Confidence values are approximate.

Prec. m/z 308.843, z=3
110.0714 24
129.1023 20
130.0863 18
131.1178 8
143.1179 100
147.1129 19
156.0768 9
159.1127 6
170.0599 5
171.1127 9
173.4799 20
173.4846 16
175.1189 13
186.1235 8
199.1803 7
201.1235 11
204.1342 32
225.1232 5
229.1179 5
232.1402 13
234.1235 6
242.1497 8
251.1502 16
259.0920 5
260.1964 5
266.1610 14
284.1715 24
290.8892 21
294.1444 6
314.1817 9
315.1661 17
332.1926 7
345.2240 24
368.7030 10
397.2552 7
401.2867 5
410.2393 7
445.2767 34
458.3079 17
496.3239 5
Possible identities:
* AVEEVLHK | very high
Mods: none | Elemental formula: C41H69N11O13 | Calculated mass: 923.5076 Da | Share of listed intensity explained: 42% | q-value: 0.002 | Protein: 4-hydroxy-3-methylbut-2-enyl diphosphate reductase (CHLRE_08g372950v5, A8JEV9) | Protein positions: 431-438 | Species: Chlamydomonas reinhardtii | Measured neutral mass: 923.507 Da | Stretches of unproven order: A1-V2
Fragment ions:
143.1179: a2
110.0714: imm H
284.1715: y2
129.1023: y1-H2O
147.1129: y1
130.0863: y1-NH3
266.1610: y2-H2O
368.7030: y6-H2O++
171.1127: b2
397.2552: y3
496.3239: y4

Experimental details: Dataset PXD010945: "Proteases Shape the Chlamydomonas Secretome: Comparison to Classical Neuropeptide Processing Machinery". The sample was taken from Chlamydomonas reinhardtii. Sample details: material: soluble secretome of mating gametes; extract: SDS-PAGE gel slice, tryptic digest. The proteins were cleaved with trypsin. Mass spectrometer: Orbitrap Fusion. Fragmentation method: HCD.